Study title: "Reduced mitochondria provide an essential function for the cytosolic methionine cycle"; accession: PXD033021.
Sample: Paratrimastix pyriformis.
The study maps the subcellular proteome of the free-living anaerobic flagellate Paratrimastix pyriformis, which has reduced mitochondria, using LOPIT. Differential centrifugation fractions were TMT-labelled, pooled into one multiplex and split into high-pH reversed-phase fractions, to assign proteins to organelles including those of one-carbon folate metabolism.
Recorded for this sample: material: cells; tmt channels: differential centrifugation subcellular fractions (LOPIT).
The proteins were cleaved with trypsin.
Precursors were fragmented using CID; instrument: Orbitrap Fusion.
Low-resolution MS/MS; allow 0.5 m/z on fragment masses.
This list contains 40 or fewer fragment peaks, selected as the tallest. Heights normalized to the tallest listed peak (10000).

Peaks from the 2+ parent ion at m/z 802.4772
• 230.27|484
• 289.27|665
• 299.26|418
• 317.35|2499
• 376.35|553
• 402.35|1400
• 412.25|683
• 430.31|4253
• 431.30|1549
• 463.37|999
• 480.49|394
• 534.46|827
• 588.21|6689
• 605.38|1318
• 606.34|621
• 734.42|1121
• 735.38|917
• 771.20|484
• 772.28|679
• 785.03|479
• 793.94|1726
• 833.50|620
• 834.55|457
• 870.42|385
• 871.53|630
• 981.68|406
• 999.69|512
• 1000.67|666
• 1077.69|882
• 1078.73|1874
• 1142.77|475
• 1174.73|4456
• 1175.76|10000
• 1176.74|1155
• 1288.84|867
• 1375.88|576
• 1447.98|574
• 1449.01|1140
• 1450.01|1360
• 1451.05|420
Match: (+229.16)-SLPPFVEAASK(+229.16), 0.99
Modifications: a TMT 6/10/11-plex tag on the N-terminus and a TMT 6/10/11-plex tag on K11 | Monoisotopic mass: 1602.9387 Da | Precursor error: +0.7 ppm | Bonds covered: 9 of 10 | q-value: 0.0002 | Protein match: COP9 signalosome complex subunit 7b (PAPYR_3874, A0ABQ8ULT3) | Residues: 8-18 | Species: Paratrimastix pyriformis | Neutral mass: 1602.940 Da
Peak annotations:
289.27,a1
317.35,b1
376.35,y1
402.35,a2
412.25,b2-H2O
430.31,b2
431.30,b2 M+1
463.37,y2
534.46,y3
588.21,y9++
605.38,y4
734.42,y5
833.50,y6
981.68,b7-H2O
999.69,b7
1077.69,y8
1174.73,y9